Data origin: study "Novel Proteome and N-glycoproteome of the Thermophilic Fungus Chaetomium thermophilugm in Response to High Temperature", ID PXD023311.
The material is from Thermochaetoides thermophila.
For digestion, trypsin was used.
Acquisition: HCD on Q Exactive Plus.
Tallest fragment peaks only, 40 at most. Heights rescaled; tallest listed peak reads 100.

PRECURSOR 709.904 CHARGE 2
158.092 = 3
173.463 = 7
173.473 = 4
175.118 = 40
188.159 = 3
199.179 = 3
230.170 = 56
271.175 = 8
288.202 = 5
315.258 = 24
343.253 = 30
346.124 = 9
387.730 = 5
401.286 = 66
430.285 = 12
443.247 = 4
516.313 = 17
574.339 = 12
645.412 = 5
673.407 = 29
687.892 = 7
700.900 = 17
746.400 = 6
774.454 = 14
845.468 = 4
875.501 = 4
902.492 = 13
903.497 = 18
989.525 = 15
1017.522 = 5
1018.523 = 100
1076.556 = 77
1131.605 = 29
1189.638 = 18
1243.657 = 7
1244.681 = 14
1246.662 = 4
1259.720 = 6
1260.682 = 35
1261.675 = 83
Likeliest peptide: [TMT6plex]-ISSGVTEDLIR
Probability: 99%
Other possibilities: none found
Theoretical neutral mass: 1417.7979 Da
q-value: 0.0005
Protein match: O-acetylhomoserine aminocarboxypropyltransferase (CTHT_0008580, G0S034)
Protein positions: 397-407
Observed mass: 1417.793 Da
Residues the ladder does not order: none
Annotated peaks:
* 175.118 = y1
* 288.202 = y2
* 401.286 = y3
* 516.313 = y4
* 746.400 = y6
* 845.468 = y7
* 902.492 = y8
* 989.525 = y9
* 1076.556 = y10
* 343.253 = b1
* 430.285 = b2
* 574.339 = b4
* 673.407 = b5
* 774.454 = b6
* 903.497 = b7
* 1018.523 = b8
* 1131.605 = b9
* 1244.681 = b10
* 158.092 = y1-NH3
* 271.175 = y2-NH3
* 315.258 = a1
* 645.412 = a5
* 875.501 = a7
* 700.900 = parent-H2O++
* 346.124 = int TED
* 230.170 = whole tag